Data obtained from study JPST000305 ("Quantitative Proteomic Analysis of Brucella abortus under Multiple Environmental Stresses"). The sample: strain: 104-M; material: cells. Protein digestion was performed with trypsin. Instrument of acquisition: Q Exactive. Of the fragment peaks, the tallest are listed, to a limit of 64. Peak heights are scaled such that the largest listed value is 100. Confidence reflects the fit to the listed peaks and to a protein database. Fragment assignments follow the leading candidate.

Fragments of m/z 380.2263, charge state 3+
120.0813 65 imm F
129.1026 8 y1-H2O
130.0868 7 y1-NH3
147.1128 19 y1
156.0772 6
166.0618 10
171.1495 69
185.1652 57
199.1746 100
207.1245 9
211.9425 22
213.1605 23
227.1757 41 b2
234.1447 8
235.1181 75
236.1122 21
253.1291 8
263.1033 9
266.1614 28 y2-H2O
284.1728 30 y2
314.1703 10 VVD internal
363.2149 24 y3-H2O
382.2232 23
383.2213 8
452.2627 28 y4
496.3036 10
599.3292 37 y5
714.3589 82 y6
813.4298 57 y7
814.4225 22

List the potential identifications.
1) LLVVDFAPHK (confidence 0.99)

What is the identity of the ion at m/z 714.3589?
m/z 714.3589 is assigned as y6, that is, the last 6 residues (DFAPHK), charge 1+.

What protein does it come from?
Transcriptional regulator, ArsR family (BruAb1_1446, Q57C58), residues 254 to 263.